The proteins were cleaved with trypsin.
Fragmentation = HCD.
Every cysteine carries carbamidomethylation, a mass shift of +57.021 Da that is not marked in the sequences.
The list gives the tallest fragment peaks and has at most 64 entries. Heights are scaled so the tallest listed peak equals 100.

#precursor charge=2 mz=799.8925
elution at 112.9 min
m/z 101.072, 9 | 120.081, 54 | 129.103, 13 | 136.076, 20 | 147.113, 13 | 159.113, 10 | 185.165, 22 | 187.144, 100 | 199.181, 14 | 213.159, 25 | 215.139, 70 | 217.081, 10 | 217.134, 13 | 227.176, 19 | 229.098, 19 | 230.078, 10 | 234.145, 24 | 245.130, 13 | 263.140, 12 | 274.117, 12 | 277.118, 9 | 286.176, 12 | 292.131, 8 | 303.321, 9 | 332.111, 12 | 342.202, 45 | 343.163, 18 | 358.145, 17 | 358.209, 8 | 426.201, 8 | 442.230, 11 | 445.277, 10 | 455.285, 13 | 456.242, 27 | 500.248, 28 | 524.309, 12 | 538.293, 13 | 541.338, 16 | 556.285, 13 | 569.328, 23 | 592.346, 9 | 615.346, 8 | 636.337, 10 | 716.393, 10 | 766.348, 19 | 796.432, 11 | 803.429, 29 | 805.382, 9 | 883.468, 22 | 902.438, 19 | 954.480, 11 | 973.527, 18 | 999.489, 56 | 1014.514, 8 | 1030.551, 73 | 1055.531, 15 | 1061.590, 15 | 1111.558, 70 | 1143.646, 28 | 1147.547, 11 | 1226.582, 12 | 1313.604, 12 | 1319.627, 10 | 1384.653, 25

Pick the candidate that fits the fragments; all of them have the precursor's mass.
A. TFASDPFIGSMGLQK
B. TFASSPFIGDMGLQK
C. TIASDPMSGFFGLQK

Chosen: C (TIASDPMSGFFGLQK). Count of matched b and y ions: 3 for A, 2 for B and 14 for C.

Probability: 90%
What each peak is: 147.11 y1, 445.28 y4, 592.35 y5, 796.43 y7, 883.47 y8, 442.23 y8^2, 1014.51 y9, 1111.56 y10, 556.29 y10^2, 1226.58 y11, 1313.60 y12, 1384.65 y13, 215.14 b2, 286.18 b3, 129.10 y1-H2O, 187.14 a2, 274.12 internal SGF-H2O, 292.13 internal SGF, 101.07 Imm-Q, 120.08 Imm-F